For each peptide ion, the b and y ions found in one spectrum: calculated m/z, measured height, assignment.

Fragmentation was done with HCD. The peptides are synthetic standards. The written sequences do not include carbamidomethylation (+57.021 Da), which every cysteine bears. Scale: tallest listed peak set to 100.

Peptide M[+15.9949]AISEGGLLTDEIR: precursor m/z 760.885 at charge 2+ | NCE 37
175.119,22% (y1)
219.080,61% (b2)
288.203,30% (y2)
332.164,64% (b3)
417.246,36% (y3)
419.196,3% (b4)
532.273,8% (y4)
633.320,16% (y5)
662.281,1% (b7)
746.404,20% (y6)
859.488,8% (y7)
916.510,16% (y8)
973.531,62% (y9)
1102.574,25% (y10)
1189.606,100% (y11)
1302.690,21% (y12)
1373.727,4% (y13)

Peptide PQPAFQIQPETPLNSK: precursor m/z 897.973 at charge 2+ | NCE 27
147.113,3% (y1)
226.119,72% (b2)
234.145,5% (y2)
348.188,8% (y3)
394.208,13% (b4)
461.272,1% (y4)
541.277,12% (b5)
558.325,33% (y5)
627.838,1% (y11 2+)
659.372,10% (y6)
669.336,13% (b6)
701.372,2% (y12 2+)
782.420,15% (b7)
785.417,100% (y14 2+)
788.415,2% (y7)
849.446,6% (y15 2+)
885.468,76% (y8)
910.478,20% (b8)
1013.526,21% (y9)
1126.610,18% (y10)
1136.573,2% (b10)
1237.621,10% (b11)
1254.669,11% (y11)
1401.737,10% (y12)
1447.758,1% (b13)
1472.774,3% (y13)
1569.827,40% (y14)

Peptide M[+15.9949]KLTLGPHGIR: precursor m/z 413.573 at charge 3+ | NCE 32
175.119,29% (y1)
195.114,7% (b3 2+)
241.645,33% (y4 2+)
276.138,13% (b2)
288.203,6% (y2)
290.172,39% (y5 2+)
318.682,67% (y6 2+)
345.224,85% (y3)
375.224,45% (y7 2+)
379.217,1% (b7 2+)
389.222,8% (b3)
425.748,56% (y8 2+)
482.283,97% (y4)
482.290,97% (y9 2+)
490.269,7% (b4)
546.338,7% (y10 2+)
579.336,51% (y5)
603.353,1% (b5)
636.358,100% (y6)
660.375,8% (b6)
749.442,38% (y7)
757.428,1% (b7)
850.489,49% (y8)
963.573,4% (y9)

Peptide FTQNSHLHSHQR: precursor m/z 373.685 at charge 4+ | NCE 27
175.119,26% (y1)
220.622,6% (y3 2+)
264.138,10% (y4 2+)
303.178,23% (y2)
332.667,23% (y5 2+)
389.209,10% (y6 2+)
440.236,30% (y3)
448.889,24% (y11 3+)
457.739,23% (y7 2+)
501.255,37% (y8 2+)
527.268,37% (y4)
558.276,100% (y9 2+)
622.306,10% (y10 2+)
664.327,35% (y5)
777.411,9% (y6)

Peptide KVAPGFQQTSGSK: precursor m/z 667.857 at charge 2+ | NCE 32
147.113,5% (y1)
228.171,9% (b2)
234.145,4% (y2)
291.166,5% (y3)
299.208,34% (b3)
378.198,7% (y4)
396.261,1% (b4)
441.719,1% (y8 2+)
453.282,1% (b5)
470.230,1% (y9 2+)
479.246,8% (y5)
518.757,53% (y10 2+)
551.288,1% (b11 2+)
554.275,40% (y11 2+)
594.804,1% (b12 2+)
600.350,2% (b6)
603.809,1% (y12 2+)
607.305,9% (y6)
735.363,8% (y7)
856.468,1% (b8)
882.432,5% (y8)
939.453,17% (y9)
957.515,1% (b9)
1036.506,100% (y10)
1044.547,1% (b10)
1101.569,1% (b11)
1107.543,47% (y11)
1188.601,2% (b12)
1206.611,13% (y12)

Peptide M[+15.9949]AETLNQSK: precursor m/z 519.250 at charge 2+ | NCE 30
147.113,31% (y1)
219.080,83% (b2)
234.145,16% (y2)
348.122,43% (b3)
476.246,46% (y4)
589.330,34% (y5)
690.378,93% (y6)
819.421,100% (y7)
890.458,46% (y8)

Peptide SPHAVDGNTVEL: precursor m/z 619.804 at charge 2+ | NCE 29
132.102,28% (y1)
185.092,2% (b2)
261.145,43% (y2)
304.145,3% (b6 2+)
322.151,8% (b3)
360.213,6% (y3)
389.678,5% (b8 2+)
393.188,11% (b4)
440.201,46% (b9 2+)
461.261,2% (y4)
489.736,12% (b10 2+)
492.257,18% (b5)
554.257,8% (b11 2+)
607.283,14% (b6)
664.305,6% (b7)
778.348,29% (b8)
879.396,100% (b9)
978.464,64% (b10)
1107.506,18% (b11)

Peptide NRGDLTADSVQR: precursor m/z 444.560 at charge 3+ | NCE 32
175.119,20% (y1)
201.627,2% (y3 2+)
222.104,3% (b4 2+)
245.143,1% (y4 2+)
271.151,5% (b2)
278.646,1% (b5 2+)
302.656,1% (y5 2+)
303.178,33% (y2)
328.173,2% (b3)
329.169,12% (b6 2+)
338.175,1% (y6 2+)
364.688,1% (b7 2+)
402.246,25% (y3)
422.201,1% (b8 2+)
443.200,100% (b4)
465.717,1% (b9 2+)
489.278,83% (y4)
556.284,69% (b5)
579.281,1% (b11 2+)
604.305,94% (y5)
609.315,1% (y11 2+)
657.331,39% (b6)
675.342,53% (y6)
728.369,8% (b7)
776.390,6% (y7)
843.396,6% (b8)
930.428,2% (b9)

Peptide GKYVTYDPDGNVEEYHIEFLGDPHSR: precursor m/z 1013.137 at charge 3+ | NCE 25
175.119,3% (y1)
186.124,22% (b2)
262.151,2% (y2)
349.187,19% (b3)
448.255,24% (b4)
496.263,100% (y4)
549.303,11% (b5)
611.290,3% (y5)
654.328,6% (y11 2+)
668.311,13% (y6)
712.366,12% (b6)
735.860,4% (y12 2+)
781.395,7% (y7)
784.349,1% (b14 2+)
800.381,2% (y13 2+)
827.393,30% (b7)
864.902,1% (y14 2+)
865.881,2% (b15 2+)
914.437,1% (y15 2+)
928.464,8% (y8)
934.410,6% (b16 2+)
990.952,6% (b17 2+)
999.969,9% (y17 2+)
1039.473,4% (b9)
1055.474,3% (b18 2+)
1057.482,18% (y18 2+)
1057.506,18% (y9)
1106.009,40% (y19 2+)
1129.008,3% (b19 2+)
1163.522,12% (y20 2+)
1170.590,8% (y10)
1185.550,2% (b20 2+)
1245.054,6% (y21 2+)
1271.574,10% (b22 2+)
1295.578,12% (y22 2+)
1307.649,5% (y11)
1345.112,5% (y23 2+)
1470.712,2% (y12)
1567.691,2% (b14)

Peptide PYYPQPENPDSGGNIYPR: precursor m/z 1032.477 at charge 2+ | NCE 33
175.119,3% (y1)
261.123,100% (b2)
272.172,19% (y2)
424.187,31% (b3)
435.235,8% (y3)
521.239,9% (b4)
538.262,8% (y10 2+)
548.319,2% (y4)
595.283,3% (y11 2+)
649.298,7% (b5)
708.331,13% (y13 2+)
719.383,2% (y6)
772.360,2% (y14 2+)
776.405,7% (y7)
820.887,9% (y15 2+)
863.437,39% (y8)
902.418,7% (y16 2+)
978.464,5% (y9)
989.436,3% (b8)
1075.517,52% (y10)
1189.560,21% (y11)
1318.602,4% (y12)
1415.655,80% (y13)
1543.714,5% (y14)
1640.766,34% (y15)
1803.830,3% (y16)

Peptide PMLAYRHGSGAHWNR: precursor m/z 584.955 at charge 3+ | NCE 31
175.119,6% (y1)
229.101,24% (b2)
289.162,1% (y2)
306.654,2% (y4 2+)
342.185,6% (b3)
366.697,1% (b6 2+)
370.683,1% (y6 2+)
413.222,2% (b4)
435.226,1% (b7 2+)
442.710,2% (y8 2+)
463.737,1% (b8 2+)
475.241,4% (y3)
507.253,1% (b9 2+)
511.239,3% (y9 2+)
535.764,1% (b10 2+)
571.282,4% (b11 2+)
576.285,3% (b5)
589.290,4% (y10 2+)
612.300,3% (y4)
639.812,2% (b12 2+)
670.821,14% (y11 2+)
706.340,43% (y12 2+)
732.386,1% (b6)
732.851,1% (b13 2+)
740.359,3% (y6)
762.882,100% (y13 2+)
789.873,1% (b14 2+)
827.391,2% (y7)
828.402,58% (y14 2+)
869.445,1% (b7)
884.412,4% (y8)
1021.471,3% (y9)
1141.557,1% (b11)

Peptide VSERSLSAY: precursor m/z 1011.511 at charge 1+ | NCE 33
182.081,5% (y1)
187.108,6% (b2)
253.118,7% (y2)
340.150,7% (y3)
472.251,78% (b4)
559.283,25% (b5)
672.367,13% (b6)
696.367,100% (y6)
759.400,22% (b7)
825.410,19% (y7)
830.437,60% (b8)
912.442,7% (y8)

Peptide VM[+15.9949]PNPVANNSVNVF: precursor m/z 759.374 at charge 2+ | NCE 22
166.086,100% (y1)
247.111,89% (b2)
265.155,50% (y2)
379.198,35% (y3)
458.207,37% (b4)
654.328,62% (b6)
725.365,55% (b7)
793.384,17% (y7)
839.408,16% (b8)
864.421,15% (y8)
1060.542,23% (y10)
1139.551,33% (b11)
1253.594,31% (b12)